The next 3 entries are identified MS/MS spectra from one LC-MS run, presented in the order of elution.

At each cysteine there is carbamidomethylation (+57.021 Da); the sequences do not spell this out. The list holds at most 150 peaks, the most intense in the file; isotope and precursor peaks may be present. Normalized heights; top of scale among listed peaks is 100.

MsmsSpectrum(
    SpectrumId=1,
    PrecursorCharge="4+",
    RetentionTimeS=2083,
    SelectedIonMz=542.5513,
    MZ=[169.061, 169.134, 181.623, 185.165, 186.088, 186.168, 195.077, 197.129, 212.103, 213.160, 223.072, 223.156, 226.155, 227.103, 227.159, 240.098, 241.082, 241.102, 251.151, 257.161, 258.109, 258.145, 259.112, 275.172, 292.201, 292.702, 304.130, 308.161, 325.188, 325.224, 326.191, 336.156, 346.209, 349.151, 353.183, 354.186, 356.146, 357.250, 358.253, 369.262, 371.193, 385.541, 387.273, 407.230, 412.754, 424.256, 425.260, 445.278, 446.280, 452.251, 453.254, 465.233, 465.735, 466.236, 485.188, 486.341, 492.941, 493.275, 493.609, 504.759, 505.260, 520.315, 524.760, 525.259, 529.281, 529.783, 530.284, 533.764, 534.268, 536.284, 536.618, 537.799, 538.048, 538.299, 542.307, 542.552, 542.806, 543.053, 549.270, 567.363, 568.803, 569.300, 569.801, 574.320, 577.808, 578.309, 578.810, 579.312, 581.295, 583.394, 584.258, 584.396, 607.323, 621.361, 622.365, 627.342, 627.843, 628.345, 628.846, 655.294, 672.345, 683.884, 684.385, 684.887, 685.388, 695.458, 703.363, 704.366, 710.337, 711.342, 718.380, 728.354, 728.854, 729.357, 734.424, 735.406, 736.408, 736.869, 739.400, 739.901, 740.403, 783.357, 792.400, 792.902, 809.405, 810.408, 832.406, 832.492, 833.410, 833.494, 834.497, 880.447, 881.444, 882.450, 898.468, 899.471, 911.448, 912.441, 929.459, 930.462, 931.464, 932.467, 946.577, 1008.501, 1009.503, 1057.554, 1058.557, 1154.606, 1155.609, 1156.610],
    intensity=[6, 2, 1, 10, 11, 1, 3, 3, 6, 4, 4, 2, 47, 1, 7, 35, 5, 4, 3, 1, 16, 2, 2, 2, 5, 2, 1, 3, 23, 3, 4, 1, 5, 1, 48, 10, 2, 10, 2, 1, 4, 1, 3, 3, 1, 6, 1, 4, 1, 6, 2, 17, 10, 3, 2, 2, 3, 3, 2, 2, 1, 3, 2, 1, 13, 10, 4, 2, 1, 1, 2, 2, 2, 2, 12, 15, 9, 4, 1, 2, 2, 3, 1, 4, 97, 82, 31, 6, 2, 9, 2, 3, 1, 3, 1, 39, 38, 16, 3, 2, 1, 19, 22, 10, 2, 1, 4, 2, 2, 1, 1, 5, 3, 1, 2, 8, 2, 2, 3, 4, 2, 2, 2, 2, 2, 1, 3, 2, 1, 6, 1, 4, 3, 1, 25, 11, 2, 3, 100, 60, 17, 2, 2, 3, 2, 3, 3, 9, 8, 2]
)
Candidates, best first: {"IRVPTKEEEEEDKPVVIR at M+1": "90%"}
Assigned peaks: 583.394 (y5), 292.201 (y5++), 728.354 (b12++), 728.854 (b12++ isotope), 584.396 (y5 isotope), 387.273 (y3), 567.363 (b5), 792.400 (b13++), 792.902 (b13++ isotope), 538.299 (parent-NH3++++ isotope), 486.341 (y4), 538.048 (parent-NH3++++), 292.702 (y5++ isotope), 537.799 (parent-H2O++++), 695.458 (b6), 729.357 (b12++ 2nd isotope), 607.323 (y10++), 369.262 (b3), 412.754 (b7++)

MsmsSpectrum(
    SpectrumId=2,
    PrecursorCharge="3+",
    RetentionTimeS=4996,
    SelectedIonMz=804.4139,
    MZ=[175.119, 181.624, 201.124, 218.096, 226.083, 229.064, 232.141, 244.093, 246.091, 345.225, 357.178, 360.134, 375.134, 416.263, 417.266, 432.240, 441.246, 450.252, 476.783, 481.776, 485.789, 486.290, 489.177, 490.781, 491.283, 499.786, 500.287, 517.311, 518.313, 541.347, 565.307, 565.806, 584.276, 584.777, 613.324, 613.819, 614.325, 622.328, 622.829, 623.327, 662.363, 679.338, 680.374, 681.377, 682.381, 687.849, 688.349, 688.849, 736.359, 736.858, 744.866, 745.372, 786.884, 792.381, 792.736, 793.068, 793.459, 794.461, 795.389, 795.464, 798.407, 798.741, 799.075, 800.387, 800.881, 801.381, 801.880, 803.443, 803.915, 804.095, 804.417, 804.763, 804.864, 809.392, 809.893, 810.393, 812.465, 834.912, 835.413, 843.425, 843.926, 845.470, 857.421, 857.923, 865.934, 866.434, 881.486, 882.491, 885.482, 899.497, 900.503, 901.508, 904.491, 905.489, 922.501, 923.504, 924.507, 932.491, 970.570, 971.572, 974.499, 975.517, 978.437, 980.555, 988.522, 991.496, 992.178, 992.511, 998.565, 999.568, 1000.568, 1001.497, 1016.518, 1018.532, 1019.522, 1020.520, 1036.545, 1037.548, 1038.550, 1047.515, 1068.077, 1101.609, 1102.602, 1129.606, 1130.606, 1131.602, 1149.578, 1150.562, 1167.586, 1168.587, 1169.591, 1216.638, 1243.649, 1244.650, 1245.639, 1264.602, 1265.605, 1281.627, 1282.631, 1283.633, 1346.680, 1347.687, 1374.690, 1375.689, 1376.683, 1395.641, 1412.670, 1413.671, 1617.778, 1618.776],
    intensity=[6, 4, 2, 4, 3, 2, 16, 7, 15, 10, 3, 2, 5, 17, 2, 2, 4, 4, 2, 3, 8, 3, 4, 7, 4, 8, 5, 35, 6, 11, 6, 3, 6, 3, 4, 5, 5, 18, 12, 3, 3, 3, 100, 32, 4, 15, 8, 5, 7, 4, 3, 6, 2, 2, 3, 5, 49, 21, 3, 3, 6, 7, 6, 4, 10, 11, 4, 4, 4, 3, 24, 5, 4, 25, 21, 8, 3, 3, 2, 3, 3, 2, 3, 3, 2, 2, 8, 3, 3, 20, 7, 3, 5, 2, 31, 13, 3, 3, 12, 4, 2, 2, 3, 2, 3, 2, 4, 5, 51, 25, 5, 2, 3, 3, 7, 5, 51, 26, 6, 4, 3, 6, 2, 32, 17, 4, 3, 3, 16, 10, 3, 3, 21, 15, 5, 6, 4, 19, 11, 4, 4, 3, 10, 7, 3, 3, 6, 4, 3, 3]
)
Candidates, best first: {"LGTIRPSSSVMNMNEIYTALGR at M+1": "99%"}
Assigned peaks: 680.374 (y6), 1036.545 (y9), 998.565 (b10), 793.459 (y7), 517.311 (y5), 681.377 (y6 isotope), 1129.606 (b11), 922.501 (y8), 1037.548 (y9 isotope), 809.392 (b15++), 999.568 (b10 isotope), 1243.649 (b12), 809.893 (b15++ isotope), 794.461 (y7 isotope), 899.497 (b9), 1281.627 (y11), 622.328 (b12++), 1130.606 (b11 isotope), 416.263 (y4), 232.141 (y2), 1167.586 (y10), 687.849 (b13++), 246.091 (int. MN), 1244.650 (b12 isotope), 923.504 (y8 isotope), 970.570 (a10), 622.829 (b12++ isotope), 801.381 (b15-NH3++ isotope), 1282.631 (y11 isotope), 541.347 (b5), 345.225 (y3), 800.881 (b15-NH3++), 1168.587 (y10 isotope), 1374.690 (b13), 881.486 (b9-H2O), 810.393 (b15++ 2nd isotope), 688.349 (b13++ isotope), 499.786 (b10++), 244.093 (int. NE), 900.503 (b9 isotope), 490.781 (b10-H2O++), 1019.522 (y9-NH3), 736.359 (b14-NH3++), 1375.689 (b13 isotope), 798.741 (parent-NH3+++ isotope), 1264.602 (y11-NH3), 745.372 (b14++ isotope), 518.313 (y5 isotope), 565.307 (b11++), 1038.550 (y9 2nd isotope), 175.119 (y1), 1412.670 (y12), 1101.609 (a11), 798.407 (parent-NH3+++), 799.075 (parent-NH3+++ 2nd isotope), 614.325 (b12-NH3++ isotope), 613.819 (b12-NH3++), 904.491 (y8-H2O), 1020.520 (y9-NH3 isotope), 500.287 (b10++ isotope), 375.134 (int. MNE), 688.849 (b13++ 2nd isotope), 1000.568 (b10 2nd isotope), 971.572 (a10 isotope), 1283.633 (y11 2nd isotope), 1265.605 (y11-NH3 isotope), 1131.602 (b11 2nd isotope), 736.858 (b14-NH3++ isotope), 1413.671 (y12 isotope), 441.246 (b9-H2O++), 450.252 (b9++), 800.387 (b15-H2O++), 682.381 (y6 2nd isotope), 218.096 (int. MN-CO), 801.880 (b15-NH3++ 2nd isotope), 491.283 (b10-H2O++ isotope), 489.177 (int. NMNE), 613.324 (b12-H2O++), 857.923 (b16-NH3++ isotope), 1395.641 (y12-NH3), 1617.778 (b15), 357.178 (int. NEI), 1150.562 (y10-NH3), 679.338 (b13-NH3++), 1149.578 (y10-H2O), 882.491 (b9-H2O isotope), 1618.776 (b15 isotope), 1018.532 (y9-H2O), 623.327 (b12++ 2nd isotope), 565.806 (b11++ isotope), 744.866 (b14++), 1169.591 (y10 2nd isotope), 226.083 (int. NE-H2O), 857.421 (b16-NH3++), 1376.683 (b13 2nd isotope), 662.363 (y6-H2O), 924.507 (y8 2nd isotope), 795.464 (y7 2nd isotope), 901.508 (b9 2nd isotope), 812.465 (b8), 865.934 (b16++), 360.134 (int. NMN), 866.434 (b16++ isotope), 417.266 (y4 isotope), 980.555 (b10-H2O), 905.489 (y8-H2O isotope)

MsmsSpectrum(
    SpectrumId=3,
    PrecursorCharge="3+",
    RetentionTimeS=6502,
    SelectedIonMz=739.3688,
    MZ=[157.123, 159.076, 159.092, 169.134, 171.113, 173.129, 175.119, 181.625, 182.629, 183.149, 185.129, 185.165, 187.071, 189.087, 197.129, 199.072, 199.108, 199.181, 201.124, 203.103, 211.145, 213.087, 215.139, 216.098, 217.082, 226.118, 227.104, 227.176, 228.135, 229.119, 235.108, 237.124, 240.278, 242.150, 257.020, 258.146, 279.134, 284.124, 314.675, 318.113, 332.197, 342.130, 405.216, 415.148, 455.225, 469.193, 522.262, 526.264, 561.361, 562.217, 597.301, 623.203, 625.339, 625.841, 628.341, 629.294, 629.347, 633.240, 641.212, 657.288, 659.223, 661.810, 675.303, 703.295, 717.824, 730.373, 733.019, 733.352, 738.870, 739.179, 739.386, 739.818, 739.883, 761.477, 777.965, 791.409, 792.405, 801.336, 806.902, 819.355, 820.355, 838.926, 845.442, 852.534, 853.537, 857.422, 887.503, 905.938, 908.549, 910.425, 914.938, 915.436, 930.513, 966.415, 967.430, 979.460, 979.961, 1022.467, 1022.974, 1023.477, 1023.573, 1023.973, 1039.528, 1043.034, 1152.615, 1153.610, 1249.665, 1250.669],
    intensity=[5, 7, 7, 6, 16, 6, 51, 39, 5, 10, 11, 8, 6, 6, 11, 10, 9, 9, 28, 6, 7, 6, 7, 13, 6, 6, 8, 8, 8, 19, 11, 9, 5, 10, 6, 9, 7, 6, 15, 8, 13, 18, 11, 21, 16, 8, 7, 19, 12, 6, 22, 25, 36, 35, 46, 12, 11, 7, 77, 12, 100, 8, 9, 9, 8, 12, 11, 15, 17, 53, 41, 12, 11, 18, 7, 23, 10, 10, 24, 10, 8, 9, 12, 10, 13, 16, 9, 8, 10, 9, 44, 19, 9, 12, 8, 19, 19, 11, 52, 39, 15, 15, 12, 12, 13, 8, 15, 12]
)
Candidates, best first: {"QLYPDSDFPEDFSILTTVK at M+1": "99%"}
Assigned peaks: 625.339 (y11++), 625.841 (y11++ isotope), 761.477 (y7), 857.422 (y15++), 733.352 (parent-H2O+++ isotope), 1249.665 (y11), 1023.573 (y9), 1152.615 (y10), 966.415 (b8), 1250.669 (y11 isotope), 561.361 (y5), 733.019 (parent-H2O+++), 405.216 (b3), 242.150 (b2), 908.549 (y8), 819.355 (b7), 801.336 (b7-H2O), 905.938 (y16++), 1153.610 (y10 isotope), 820.355 (b7 isotope)

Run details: Species sampled: Cricetulus griseus. Sample conditions: strain: CHO-K1GS (non-antibody producing); material: cell pellet; medium: CD FortiCHO with 4 mM L-glutamine; treatment: cycloheximide before harvest; dose: 100 µg/ml for 5 min; time: 96 h (exponential phase). Enzymatic digestion was performed using trypsin. Measured on Orbitrap Eclipse (HCD).